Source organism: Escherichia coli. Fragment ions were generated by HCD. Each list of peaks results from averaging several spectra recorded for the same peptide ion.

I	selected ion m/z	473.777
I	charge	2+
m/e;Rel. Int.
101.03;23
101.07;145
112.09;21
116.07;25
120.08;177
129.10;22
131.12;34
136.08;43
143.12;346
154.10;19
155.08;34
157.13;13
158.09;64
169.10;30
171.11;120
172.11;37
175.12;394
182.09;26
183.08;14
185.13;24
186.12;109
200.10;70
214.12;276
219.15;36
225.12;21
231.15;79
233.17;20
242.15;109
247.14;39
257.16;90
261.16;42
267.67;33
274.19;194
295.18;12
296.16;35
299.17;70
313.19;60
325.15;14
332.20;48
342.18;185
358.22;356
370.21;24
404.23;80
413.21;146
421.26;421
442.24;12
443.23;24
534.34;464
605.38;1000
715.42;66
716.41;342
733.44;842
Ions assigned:
y1 +R: 175.12
y2 +V: 274.19
y3 +F: 421.26
y4 +L: 534.34
y4++: 267.67
y5 +A: 605.38
y6 +Q: 733.44
b1 +(+43.01)-G: 101.03
b2 +I: 214.12
b3 +Q: 342.18
b4 +A: 413.21
y1-NH3: 158.09
y2-NH3: 257.16
y3-NH3: 404.23
y6-NH3: 716.41
b3-NH3: 325.15
a2: 186.12
int. AL-CO: 157.13
int. QA-CO: 172.11
int. AL: 185.13
int. QA: 200.10
int. FV-CO: 219.15
int. LF-CO: 233.17
int. IQ: 242.15
int. FV: 247.14
int. LF: 261.16
int. IQA: 313.19
int. ALF: 332.20
immonium Q: 101.07
immonium R-NH3: 112.09
immonium F: 120.08
Best hit: (+43.01)-GIQALFVR (prob. 99%)
Molecular formula: C43H71N13O11
Theoretical neutral mass: 945.5396 Da
Share of listed intensity explained: 80%
Order not fixed by the main ion series: none